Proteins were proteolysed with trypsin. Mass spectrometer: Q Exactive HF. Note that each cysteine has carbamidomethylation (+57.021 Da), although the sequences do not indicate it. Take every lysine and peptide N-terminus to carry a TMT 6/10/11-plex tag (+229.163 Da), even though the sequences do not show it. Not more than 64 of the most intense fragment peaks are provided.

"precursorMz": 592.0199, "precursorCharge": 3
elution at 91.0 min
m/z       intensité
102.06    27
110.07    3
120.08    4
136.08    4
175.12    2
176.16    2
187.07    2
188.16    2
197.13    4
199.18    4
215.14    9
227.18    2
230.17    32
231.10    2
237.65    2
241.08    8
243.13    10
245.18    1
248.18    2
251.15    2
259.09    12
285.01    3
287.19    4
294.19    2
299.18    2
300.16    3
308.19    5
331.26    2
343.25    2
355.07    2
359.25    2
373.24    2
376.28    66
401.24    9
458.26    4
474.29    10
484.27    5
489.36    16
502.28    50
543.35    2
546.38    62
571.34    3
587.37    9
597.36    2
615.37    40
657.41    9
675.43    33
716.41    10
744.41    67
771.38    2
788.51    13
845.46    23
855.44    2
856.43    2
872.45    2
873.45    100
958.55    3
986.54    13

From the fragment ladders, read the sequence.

The 3+ precursor at m/z 592.0199 corresponds to a neutral mass of 1773.038 Da.

Starting from water plus a proton (19.018), the y series reads from the C-terminus:
y1 376.28: +357.26 = K(+229.16)
y2 489.36: +113.08 = L/I
y3 546.38: +57.02 = G
y4 675.43: +129.05 = E
y5 788.51: +113.08 = L/I
What remains between the final y ion and the whole peptide (MH+)? 985.54 = unidentified residues

b ladder, starting at 1.007 for a proton, read from the N-terminus:
b1 287.19: +286.18 = G with the terminal +229.16
b2 401.24: +114.05 = N
b3 502.28: +101.04 = T
b4 615.37: +113.09 = L/I
b5 744.41: +129.04 = E
b6 873.45: +129.04 = E
b7 986.54: +113.09 = L/I

The matching peptide is GNTLEEILEGLK; 1773.029 Da is its calculated mass. The masses do not tell L from I, so that choice is not read from the ladders.

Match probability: 0.99
Peak assignments: 102.06 -> immonium E | 187.07 -> int. EG | 197.13 -> int. TL-H2O | 199.18 -> int. IL-CO | 215.14 -> int. TL | 227.18 -> int. IL | 230.17 -> tag ion | 231.10 -> int. EE-CO | 241.08 -> int. EE-H2O | 243.13 -> int. LE | 245.18 -> y2++ | 259.09 -> int. EE | 287.19 -> b1 | 300.16 -> int. LEG | 359.25 -> y1-NH3 | 373.24 -> a2 | 376.28 -> y1 | 401.24 -> b2 | 474.29 -> a3 | 484.27 -> b3-H2O | 489.36 -> y2 | 502.28 -> b3 | 546.38 -> y3 | 571.34 -> y8-H2O++ | 587.37 -> a4 | 597.36 -> b4-H2O | 615.37 -> b4 | 657.41 -> y4-H2O | 675.43 -> y4 | 716.41 -> a5 | 744.41 -> b5 | 788.51 -> y5 | 845.46 -> a6 | 855.44 -> b6-H2O | 856.43 -> b6-NH3 | 873.45 -> b6 | 958.55 -> a7 | 986.54 -> b7